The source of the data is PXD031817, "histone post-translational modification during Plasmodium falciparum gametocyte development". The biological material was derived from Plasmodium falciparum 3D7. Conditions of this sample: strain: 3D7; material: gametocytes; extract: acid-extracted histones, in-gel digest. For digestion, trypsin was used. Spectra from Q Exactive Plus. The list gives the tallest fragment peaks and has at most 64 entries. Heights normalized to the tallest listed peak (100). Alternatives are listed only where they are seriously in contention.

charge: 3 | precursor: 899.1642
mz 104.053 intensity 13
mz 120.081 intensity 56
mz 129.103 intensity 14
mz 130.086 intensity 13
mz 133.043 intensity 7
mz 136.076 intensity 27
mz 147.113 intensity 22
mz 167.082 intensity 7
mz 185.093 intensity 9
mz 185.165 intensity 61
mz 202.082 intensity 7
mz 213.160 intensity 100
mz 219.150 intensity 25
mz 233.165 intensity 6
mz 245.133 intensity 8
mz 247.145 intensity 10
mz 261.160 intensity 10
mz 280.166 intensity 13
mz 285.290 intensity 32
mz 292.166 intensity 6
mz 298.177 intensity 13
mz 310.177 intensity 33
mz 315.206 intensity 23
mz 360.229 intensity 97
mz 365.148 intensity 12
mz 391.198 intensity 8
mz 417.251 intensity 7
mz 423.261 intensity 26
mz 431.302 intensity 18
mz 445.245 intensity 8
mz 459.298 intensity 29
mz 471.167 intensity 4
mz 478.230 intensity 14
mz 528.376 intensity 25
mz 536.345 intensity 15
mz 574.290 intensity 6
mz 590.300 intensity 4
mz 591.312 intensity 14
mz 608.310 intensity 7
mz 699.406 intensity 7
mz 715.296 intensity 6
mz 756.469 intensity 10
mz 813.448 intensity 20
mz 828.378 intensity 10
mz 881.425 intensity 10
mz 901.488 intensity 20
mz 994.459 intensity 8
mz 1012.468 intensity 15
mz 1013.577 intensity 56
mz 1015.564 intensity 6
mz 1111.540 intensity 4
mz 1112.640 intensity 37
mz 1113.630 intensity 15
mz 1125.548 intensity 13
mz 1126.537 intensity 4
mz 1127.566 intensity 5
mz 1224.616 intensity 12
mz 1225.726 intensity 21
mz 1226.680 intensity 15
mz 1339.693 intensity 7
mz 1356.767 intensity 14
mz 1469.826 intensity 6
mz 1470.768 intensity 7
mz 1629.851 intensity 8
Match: VLFVPSIFYC(+57.02)LMLVLSNYLLYK
Confidence: 0.99
Modifications: carbamidomethylation on C10
Formula: C133H203N25O30S2
Backbone bonds with an ion: 16 of 21
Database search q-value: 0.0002
Organism: Plasmodium falciparum
Precursor neutral mass: 2694.471 Da
Fragment annotation:
  213.160 b2
  360.229 b3
  185.165 a2
  120.081 imm F
  1013.577 y8
  1112.640 y9
  310.177 y2
  459.298 b4
  136.076 imm Y
  423.261 y3
  219.150 internal FV-CO
  147.113 y1
  1225.726 y10
  813.448 y6
  431.302 a4
  536.345 y4
  478.230 internal LSNY
  129.103 y1-H2O
  1356.767 y11
  298.177 internal PSI
  130.086 y1-NH3
  104.053 imm M
  280.166 internal PSI-H2O
  365.148 internal SNY
  247.145 internal FV
  261.160 internal LF
  756.469 b7
  185.093 internal PS
  445.245 internal PSIF
  1629.851 y13
  391.198 internal NYL
  245.133 internal LM
  699.406 y5
  1470.768 b12
  1339.693 b11
  133.043 imm C(cam)
  202.082 internal SN
  167.082 internal PS-H2O
  608.310 internal PSIFY
  1469.826 y12
  233.165 internal LF-CO
  292.166 y2-H2O
  471.167 internal FYC(+57.02)